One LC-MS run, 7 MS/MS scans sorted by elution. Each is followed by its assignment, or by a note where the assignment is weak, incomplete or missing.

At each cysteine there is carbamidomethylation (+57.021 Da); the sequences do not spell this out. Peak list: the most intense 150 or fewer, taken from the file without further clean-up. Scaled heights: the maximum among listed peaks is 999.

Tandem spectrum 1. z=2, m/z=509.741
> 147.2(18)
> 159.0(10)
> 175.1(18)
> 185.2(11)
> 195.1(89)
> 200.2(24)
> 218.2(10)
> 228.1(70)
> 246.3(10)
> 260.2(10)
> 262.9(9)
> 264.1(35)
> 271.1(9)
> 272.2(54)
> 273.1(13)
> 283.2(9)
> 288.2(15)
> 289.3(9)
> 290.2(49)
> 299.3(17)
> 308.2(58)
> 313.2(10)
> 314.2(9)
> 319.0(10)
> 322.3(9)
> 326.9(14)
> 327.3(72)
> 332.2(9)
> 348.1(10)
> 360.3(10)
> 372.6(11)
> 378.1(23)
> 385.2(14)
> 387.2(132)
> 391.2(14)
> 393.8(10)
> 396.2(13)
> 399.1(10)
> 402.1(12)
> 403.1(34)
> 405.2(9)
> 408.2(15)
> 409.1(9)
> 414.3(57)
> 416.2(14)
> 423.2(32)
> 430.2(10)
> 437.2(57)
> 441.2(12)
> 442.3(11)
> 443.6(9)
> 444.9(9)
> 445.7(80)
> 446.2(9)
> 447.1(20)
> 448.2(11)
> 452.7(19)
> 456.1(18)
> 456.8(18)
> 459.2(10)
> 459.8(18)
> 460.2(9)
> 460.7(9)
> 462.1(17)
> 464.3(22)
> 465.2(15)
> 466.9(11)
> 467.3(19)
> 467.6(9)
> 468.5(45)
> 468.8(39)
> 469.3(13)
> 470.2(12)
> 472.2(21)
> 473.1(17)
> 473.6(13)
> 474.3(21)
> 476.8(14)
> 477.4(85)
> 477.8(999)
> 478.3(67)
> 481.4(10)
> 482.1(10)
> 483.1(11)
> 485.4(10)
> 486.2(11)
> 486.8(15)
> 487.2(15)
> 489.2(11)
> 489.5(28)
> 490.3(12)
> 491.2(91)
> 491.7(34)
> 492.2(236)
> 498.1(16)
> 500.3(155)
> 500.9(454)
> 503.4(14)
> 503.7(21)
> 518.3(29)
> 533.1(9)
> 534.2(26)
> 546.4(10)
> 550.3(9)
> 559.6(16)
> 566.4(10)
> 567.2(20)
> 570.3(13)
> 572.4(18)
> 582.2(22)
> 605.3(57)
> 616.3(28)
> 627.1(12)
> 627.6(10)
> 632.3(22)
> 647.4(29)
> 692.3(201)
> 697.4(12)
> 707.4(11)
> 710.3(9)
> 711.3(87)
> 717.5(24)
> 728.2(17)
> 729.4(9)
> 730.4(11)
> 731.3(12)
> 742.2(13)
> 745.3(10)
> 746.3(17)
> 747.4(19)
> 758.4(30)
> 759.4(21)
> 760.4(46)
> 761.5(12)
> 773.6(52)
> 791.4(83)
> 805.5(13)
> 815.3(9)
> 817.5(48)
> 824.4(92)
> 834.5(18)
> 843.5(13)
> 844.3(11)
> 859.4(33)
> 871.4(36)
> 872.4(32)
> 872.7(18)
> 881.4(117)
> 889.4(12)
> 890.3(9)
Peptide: HGIEIM[Oxidation]M[Oxidation]R, 0.95
Modifications: oxidation on M6 and oxidation on M7 | Protein's organism: Prymnesium parvum | Observed mass: 1017.467 Da
Matched peaks: b(2) = 195.1; b(3)-H2O = 290.2; b(3) = 308.2; b(4) = 437.2; p-H2O^2 = 500.9; y(4) = 582.2; y(5) = 711.3; y(6) = 824.4; y(7) = 881.4

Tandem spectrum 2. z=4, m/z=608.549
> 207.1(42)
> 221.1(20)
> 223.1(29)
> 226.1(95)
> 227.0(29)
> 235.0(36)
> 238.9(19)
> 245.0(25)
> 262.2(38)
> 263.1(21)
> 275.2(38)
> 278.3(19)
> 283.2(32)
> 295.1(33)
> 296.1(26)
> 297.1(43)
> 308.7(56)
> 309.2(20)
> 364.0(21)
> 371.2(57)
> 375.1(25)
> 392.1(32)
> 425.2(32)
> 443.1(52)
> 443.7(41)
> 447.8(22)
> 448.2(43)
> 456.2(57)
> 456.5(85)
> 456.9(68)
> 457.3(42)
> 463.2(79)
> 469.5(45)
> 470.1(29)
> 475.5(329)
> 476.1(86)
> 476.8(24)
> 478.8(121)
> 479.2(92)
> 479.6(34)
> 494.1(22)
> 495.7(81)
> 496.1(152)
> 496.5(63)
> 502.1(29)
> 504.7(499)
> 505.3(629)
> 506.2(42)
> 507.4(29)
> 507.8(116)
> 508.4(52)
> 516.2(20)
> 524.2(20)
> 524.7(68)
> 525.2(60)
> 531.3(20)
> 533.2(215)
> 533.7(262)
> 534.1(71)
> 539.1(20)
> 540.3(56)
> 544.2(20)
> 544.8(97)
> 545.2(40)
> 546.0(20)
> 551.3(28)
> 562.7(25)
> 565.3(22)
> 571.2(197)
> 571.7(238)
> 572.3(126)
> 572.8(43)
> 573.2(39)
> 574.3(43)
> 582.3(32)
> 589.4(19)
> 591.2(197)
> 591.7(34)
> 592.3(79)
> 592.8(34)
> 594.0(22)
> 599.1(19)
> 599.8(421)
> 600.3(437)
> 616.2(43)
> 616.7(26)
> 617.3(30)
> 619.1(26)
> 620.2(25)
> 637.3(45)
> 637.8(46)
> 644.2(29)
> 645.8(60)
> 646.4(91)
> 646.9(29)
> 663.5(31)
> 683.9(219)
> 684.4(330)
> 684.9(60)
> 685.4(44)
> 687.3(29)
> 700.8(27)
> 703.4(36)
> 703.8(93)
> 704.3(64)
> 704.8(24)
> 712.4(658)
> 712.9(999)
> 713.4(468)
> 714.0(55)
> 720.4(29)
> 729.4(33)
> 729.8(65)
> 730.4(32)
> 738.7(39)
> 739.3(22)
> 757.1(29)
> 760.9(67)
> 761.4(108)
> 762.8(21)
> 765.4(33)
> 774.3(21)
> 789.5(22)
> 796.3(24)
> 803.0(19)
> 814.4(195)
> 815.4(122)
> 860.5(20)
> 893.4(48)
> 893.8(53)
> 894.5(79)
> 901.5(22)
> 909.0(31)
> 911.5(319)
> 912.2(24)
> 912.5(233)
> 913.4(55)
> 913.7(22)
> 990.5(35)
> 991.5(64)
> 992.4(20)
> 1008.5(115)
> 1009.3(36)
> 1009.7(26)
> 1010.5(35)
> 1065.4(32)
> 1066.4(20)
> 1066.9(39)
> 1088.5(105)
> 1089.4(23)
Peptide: KKEEGGGAGAAGGAPQGPPPTPDEQK, 0.98
Modifications: none | Protein's organism: Prymnesium parvum | Observed mass: 2430.167 Da
Matched peaks: y(2) = 275.2; b(16)^3 or y(8)^2 = 456.5; b(17)^3 = 475.5; b(11)^2 = 478.8; y(9)^2 = 504.7; y(10)^2 = 533.2; b(14)^2 = 571.7; y(5) = 616.2; b(16)^2 = 683.9; b(17)-NH3^2 or b(17)-H2O^2 = 703.8; b(17)^2 = 712.4; y(7) or b(9) = 814.4; y(8) = 911.5; y(9) = 1008.5

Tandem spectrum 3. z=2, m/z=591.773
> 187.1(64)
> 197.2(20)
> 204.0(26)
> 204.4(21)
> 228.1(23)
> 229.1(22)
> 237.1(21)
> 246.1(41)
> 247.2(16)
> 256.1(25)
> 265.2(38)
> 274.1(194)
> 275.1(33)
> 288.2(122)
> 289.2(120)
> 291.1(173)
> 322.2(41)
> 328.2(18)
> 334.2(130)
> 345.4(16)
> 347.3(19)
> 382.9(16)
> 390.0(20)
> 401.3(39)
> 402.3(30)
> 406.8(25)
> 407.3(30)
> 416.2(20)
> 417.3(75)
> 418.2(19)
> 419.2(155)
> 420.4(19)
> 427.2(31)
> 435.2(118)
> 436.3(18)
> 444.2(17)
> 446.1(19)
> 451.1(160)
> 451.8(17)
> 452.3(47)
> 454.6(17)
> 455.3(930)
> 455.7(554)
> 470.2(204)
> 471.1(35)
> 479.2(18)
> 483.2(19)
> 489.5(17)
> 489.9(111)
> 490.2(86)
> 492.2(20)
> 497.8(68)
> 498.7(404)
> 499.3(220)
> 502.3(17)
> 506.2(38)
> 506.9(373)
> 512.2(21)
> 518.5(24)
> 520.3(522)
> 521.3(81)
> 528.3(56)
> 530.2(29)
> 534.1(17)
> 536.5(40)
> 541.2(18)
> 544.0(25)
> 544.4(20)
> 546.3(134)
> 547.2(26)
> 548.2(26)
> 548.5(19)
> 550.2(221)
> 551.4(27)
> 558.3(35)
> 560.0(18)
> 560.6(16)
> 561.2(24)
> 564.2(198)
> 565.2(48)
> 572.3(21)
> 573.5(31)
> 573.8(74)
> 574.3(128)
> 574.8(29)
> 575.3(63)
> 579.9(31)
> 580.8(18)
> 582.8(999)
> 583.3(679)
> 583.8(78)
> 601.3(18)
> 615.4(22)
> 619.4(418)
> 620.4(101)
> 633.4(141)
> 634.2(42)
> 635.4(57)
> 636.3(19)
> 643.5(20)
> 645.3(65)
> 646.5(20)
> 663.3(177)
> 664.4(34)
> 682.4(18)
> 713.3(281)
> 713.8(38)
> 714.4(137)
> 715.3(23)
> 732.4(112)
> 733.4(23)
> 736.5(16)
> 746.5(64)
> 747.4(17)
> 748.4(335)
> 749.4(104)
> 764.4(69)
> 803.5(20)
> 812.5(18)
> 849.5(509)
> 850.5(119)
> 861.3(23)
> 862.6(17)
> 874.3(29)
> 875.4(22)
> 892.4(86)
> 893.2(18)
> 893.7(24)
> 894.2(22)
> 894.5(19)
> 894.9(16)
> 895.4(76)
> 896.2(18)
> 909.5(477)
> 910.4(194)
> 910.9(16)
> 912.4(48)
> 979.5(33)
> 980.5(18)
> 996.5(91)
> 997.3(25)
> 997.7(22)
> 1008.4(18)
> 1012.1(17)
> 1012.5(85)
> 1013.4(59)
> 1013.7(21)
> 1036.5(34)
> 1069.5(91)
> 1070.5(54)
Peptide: not identified
Observed mass: 1181.531 Da

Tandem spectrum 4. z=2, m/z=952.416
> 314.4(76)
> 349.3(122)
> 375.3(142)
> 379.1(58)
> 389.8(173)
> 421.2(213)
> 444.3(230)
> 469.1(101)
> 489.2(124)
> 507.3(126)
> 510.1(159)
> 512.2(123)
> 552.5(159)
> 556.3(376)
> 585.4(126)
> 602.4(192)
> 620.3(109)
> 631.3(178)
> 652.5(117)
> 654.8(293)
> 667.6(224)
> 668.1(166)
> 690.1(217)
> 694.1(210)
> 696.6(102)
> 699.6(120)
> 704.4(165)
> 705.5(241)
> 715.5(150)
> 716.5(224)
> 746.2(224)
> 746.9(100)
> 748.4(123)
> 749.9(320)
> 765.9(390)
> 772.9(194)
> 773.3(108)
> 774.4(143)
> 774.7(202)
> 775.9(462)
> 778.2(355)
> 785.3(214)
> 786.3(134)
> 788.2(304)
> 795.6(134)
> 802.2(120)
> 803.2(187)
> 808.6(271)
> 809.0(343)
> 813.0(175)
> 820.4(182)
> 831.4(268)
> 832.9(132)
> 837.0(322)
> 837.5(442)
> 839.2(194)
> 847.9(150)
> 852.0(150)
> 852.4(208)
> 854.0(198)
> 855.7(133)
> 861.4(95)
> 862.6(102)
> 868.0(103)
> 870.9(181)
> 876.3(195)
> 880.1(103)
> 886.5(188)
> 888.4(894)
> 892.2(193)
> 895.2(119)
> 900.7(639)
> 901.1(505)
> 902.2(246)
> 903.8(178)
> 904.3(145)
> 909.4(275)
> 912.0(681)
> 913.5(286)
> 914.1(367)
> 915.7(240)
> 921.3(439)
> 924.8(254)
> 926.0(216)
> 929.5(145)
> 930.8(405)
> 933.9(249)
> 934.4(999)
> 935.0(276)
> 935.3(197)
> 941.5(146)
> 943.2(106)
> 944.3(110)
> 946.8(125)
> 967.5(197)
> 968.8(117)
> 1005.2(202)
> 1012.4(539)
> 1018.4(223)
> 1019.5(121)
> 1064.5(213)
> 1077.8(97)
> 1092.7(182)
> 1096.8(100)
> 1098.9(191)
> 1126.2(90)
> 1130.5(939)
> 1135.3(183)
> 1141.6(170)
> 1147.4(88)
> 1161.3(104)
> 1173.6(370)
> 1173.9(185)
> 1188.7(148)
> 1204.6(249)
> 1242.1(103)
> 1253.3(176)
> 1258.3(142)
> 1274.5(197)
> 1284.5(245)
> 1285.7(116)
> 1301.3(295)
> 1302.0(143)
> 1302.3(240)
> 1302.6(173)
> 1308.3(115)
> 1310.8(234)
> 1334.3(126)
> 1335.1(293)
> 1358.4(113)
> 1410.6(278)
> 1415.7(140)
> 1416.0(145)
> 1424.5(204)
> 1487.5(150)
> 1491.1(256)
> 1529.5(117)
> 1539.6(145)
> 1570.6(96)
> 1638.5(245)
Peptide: M[Oxidation]QVNLEGDDEDGPVNQK, 0.90
Modifications: oxidation on M1 | Protein's organism: Prymnesium parvum | Observed mass: 1902.817 Da
Matched peaks: b(3) = 375.3; b(4) = 489.2; y(5) or b(5)-NH3 = 585.4; b(5) = 602.4; b(7) = 788.2; y(8) = 886.5; b(9) = 1018.4; b(9) iso1 = 1019.5; b(10)-NH3 = 1130.5; b(10) = 1147.4; y(11) = 1173.6; y(12) = 1302.6; y(13) = 1415.7

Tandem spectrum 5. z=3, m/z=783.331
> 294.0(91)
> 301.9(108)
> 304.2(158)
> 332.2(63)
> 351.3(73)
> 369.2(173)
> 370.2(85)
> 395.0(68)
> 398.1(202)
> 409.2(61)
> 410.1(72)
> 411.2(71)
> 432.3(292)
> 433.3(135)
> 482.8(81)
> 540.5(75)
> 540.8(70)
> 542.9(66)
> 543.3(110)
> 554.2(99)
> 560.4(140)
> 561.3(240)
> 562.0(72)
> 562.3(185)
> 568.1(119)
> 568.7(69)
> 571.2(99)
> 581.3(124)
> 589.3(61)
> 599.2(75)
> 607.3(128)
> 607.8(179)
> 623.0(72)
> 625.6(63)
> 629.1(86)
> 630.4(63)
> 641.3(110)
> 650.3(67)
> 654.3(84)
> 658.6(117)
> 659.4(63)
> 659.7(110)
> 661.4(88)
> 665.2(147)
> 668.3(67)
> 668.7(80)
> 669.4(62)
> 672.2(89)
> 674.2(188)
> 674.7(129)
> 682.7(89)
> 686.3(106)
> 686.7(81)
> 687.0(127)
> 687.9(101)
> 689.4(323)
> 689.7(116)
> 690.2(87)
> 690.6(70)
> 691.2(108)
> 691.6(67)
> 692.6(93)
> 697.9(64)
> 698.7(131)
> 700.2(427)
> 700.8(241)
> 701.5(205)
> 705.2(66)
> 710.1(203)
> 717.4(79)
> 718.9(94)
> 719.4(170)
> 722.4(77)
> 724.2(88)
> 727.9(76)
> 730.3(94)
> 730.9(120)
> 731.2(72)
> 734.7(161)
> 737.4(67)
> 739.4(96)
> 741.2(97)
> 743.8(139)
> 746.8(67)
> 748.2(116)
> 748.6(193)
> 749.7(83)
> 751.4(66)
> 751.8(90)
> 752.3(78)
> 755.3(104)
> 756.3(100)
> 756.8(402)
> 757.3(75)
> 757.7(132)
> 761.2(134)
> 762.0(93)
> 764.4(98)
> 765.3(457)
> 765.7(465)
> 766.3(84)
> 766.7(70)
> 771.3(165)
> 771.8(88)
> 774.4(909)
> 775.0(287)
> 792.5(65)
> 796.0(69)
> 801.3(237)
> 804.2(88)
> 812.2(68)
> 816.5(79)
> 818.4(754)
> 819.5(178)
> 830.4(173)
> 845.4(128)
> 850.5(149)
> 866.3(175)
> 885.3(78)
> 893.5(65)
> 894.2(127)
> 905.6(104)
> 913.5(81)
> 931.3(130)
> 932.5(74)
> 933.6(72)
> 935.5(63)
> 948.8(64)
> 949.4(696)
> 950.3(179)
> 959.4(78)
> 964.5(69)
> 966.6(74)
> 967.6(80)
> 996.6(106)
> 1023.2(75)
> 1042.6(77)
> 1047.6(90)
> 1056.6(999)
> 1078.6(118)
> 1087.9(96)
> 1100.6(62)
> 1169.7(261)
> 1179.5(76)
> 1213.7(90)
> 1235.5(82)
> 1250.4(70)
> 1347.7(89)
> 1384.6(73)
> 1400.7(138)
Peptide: IGEVHEGGATM[Oxidation]DWMEQEQER, 0.98
Modifications: oxidation on M11 | Protein's organism: Prymnesium parvum | Observed mass: 2346.971 Da
Matched peaks: y(2) = 304.2; y(3) = 432.3; y(4)-H2O = 543.3; y(4) = 561.3; b(12)^2 = 607.3; y(5) = 689.4; b(13)^2 = 700.2; b(7) = 722.4; a(8) = 751.4; b(14)-H2O^2 = 756.8; b(14)^2 = 765.7; y(6)-NH3 = 801.3; y(6) = 818.4; y(6) iso1 = 819.5; b(15)^2 = 830.4; b(9) = 850.5; y(7) = 949.4; y(7) iso1 = 950.3; y(9) = 1250.4

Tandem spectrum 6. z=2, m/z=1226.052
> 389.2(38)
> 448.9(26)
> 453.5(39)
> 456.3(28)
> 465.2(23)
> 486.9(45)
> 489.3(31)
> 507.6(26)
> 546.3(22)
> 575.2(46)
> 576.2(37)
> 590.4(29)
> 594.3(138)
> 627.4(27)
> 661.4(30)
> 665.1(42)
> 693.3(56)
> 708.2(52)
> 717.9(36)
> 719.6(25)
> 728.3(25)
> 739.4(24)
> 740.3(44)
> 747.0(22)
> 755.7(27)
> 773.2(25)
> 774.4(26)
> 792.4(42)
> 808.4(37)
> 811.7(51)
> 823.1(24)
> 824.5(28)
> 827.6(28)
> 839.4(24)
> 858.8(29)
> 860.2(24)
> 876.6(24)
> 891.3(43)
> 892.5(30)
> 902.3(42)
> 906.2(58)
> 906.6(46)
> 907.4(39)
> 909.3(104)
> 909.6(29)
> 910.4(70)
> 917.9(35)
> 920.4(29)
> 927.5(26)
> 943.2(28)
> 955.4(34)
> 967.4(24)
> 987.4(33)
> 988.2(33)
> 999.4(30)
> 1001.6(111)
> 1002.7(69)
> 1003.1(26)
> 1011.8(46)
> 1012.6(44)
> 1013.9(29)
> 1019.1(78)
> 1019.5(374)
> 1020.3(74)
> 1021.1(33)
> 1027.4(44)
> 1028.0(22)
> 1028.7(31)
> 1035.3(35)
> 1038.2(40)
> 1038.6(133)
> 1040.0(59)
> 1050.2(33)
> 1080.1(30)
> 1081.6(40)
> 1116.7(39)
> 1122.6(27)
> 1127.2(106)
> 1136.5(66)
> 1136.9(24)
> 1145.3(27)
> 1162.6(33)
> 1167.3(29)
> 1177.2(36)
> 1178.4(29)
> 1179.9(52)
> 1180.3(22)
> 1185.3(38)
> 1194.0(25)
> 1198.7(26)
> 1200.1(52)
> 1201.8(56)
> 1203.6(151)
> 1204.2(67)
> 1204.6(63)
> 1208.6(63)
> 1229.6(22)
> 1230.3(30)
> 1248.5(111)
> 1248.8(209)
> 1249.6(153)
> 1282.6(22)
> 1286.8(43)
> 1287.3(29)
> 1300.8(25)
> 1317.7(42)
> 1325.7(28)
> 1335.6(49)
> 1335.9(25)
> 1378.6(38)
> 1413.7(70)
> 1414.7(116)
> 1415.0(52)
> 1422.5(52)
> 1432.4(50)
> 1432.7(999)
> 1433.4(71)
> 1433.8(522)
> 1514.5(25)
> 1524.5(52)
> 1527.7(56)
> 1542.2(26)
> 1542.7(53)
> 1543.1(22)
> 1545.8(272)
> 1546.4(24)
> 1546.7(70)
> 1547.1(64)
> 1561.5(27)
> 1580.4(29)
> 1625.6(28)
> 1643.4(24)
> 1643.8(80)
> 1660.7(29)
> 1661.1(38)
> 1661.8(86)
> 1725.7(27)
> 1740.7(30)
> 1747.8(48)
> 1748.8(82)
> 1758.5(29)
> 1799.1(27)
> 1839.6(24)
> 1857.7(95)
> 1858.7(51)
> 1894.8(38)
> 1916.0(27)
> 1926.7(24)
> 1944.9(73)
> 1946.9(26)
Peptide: VVQDDM[Oxidation]SDLPSPIETDVSSDASK, 0.99
Modifications: oxidation on M6 | Protein's organism: Prymnesium parvum | Observed mass: 2450.089 Da
Matched peaks: y(5)-H2O = 489.3; y(6) = 594.3; y(7) = 693.3; y(8) = 808.4; y(9) = 909.3; b(9)-H2O = 1001.6; b(9)-H2O iso1 = 1002.7; b(9) = 1019.5; b(9) iso1 = 1020.3; y(10) = 1038.6; y(21)^2 = 1127.2; b(11) = 1203.6; y(12) = 1248.8; b(12)-H2O = 1282.6; y(13)-H2O = 1317.7; y(13) = 1335.6; b(13) = 1413.7; y(14)-H2O = 1414.7; y(14) = 1432.7; b(14) = 1542.7; y(15) = 1545.8; b(15) = 1643.8; y(17) = 1747.8; b(17) = 1857.7; b(17) iso1 = 1858.7; y(18) = 1894.8; b(18) = 1944.9

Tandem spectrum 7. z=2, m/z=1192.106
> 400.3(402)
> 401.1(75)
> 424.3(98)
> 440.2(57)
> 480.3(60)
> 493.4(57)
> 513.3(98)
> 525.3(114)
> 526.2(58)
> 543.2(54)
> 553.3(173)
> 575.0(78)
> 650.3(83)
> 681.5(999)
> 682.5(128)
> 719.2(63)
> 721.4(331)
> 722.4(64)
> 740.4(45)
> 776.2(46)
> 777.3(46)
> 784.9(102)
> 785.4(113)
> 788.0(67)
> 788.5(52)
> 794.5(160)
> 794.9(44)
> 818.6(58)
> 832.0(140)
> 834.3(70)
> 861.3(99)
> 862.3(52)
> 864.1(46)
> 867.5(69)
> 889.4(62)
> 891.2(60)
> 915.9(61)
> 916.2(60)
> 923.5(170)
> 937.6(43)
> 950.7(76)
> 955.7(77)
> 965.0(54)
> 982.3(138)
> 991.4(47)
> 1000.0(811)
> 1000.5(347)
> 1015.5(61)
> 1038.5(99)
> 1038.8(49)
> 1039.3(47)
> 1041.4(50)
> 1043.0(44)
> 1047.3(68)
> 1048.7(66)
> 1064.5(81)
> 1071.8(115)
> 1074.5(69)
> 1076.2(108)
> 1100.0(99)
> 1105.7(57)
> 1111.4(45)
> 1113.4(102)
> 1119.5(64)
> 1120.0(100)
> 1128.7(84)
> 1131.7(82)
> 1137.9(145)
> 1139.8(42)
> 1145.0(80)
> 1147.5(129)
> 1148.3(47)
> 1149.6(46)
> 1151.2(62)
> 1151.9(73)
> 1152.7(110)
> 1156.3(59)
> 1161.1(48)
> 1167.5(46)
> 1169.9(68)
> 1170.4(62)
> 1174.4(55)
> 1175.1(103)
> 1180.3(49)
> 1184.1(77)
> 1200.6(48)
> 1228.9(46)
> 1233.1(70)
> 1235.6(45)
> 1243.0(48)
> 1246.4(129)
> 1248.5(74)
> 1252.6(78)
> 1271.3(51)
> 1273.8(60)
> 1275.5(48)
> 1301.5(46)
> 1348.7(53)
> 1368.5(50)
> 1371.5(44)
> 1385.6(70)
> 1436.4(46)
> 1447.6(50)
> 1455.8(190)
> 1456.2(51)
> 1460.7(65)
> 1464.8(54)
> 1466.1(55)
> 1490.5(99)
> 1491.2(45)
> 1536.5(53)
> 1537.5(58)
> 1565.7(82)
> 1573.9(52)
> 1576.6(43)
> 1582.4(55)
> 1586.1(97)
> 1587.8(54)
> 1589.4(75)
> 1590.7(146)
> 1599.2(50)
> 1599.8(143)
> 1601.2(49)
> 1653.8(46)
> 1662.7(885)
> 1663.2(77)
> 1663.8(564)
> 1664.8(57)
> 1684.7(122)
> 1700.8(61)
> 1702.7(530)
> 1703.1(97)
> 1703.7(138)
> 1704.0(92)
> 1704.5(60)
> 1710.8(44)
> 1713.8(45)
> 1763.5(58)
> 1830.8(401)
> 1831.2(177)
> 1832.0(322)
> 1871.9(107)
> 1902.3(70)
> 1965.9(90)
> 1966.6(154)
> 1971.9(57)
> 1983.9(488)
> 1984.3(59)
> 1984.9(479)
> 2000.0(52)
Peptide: LAAEPAPAPPTDDVDELPALPAGR, 0.99
Modifications: none | Protein's organism: Prymnesium parvum | Observed mass: 2382.197 Da
Matched peaks: y(4) = 400.3; y(5) = 513.3; a(6) = 525.3; b(6) = 553.3; b(7) = 650.3; y(7) = 681.5; y(7) iso1 = 682.5; b(8) = 721.4; b(8) iso1 = 722.4; y(8) = 794.5; b(9) = 818.6; y(16)^2 = 832.0; y(9) = 923.5; y(20)^2 = 1000.0; y(10) = 1038.5; y(21)^2 = 1064.5; y(22)^2 = 1100.0; y(11)-H2O = 1119.5; b(12) = 1131.7; y(12)-NH3 = 1235.6; b(13) = 1246.4; y(12) = 1252.6; b(15) = 1460.7; y(15) = 1565.7; y(16) = 1662.7; b(17)-H2O = 1684.7; b(17) = 1702.7; y(18) = 1830.8; b(20)-H2O = 1965.9; b(20) = 1983.9

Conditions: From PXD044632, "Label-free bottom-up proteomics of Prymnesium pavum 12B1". Organism(s): Prymnesium parvum. Sample conditions: strain: 12B1; material: lyophilized cell pellet; extract: tryptic peptides (urea/SDS lysate). Enzymatic digestion was performed using trypsin. Mass spectrometer: Orbitrap Fusion. Fragmentation method: CID. Fragment m/z values are accurate only to about 0.5.